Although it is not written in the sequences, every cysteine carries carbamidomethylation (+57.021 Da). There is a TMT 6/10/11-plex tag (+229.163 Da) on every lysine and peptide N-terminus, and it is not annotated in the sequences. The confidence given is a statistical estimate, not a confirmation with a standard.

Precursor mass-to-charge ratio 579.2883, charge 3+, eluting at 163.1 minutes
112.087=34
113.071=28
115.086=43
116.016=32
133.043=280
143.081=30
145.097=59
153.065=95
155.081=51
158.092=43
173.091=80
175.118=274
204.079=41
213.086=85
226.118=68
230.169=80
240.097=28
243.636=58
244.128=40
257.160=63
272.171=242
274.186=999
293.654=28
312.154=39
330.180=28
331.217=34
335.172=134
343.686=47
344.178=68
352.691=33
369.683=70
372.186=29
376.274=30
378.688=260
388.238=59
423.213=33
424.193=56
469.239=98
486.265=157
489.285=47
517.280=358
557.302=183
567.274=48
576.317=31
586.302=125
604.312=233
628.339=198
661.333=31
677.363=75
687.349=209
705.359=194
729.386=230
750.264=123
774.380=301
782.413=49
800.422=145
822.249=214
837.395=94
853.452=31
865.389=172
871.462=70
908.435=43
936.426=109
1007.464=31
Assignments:
  274.186 y2
  517.280 b3
  133.043 immonium C(cam)
  175.118 y1
  604.312 b4
  729.386 y7
  687.349 b5-18
  628.339 y6
  705.359 b5
  557.302 y5
  865.389 b6
  486.265 y4
  800.422 y8
  586.302 b4-18
  936.426 b7
  469.239 y4-17
  837.395 a6
  213.086 internal PD
  173.091 internal AT
  230.169 cleaved tag
  677.363 a5
  871.462 y9
  226.118 internal AAT-18
  257.160 y2-17
  388.238 b2
  145.097 internal AT-28
  243.636 y4^2
  155.081 internal AT-18
  782.413 y8-18
  489.285 a3
  115.086 internal AA-28
  908.435 a7
  158.092 y1-17
  244.128 internal AAT
  312.154 internal PDV
  331.217 b1
  112.087 immonium R-17
  853.452 y9-18
  576.317 a4
  1007.464 b8
  143.081 internal AA
  372.186 y3-17
Candidate: TGESTCAATAAPDVR
Chance of being right: 0.99
Other candidates: none found
Modifications: only the fixed ones | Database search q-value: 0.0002 | From protein: Uncharacterized protein (CHLRE_13g564400v5, A8HRH3) | Protein positions: 94-108 | Protein's organism: Chlamydomonas reinhardtii | Stretches of unproven order: P12-D13

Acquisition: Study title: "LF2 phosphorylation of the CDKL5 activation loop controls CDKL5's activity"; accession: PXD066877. Organism of origin: Chlamydomonas reinhardtii. Experimental condition: method: TMT 6-plex, Q Exactive Plus. Digestion enzyme: trypsin. Note that fragmentation was by HCD.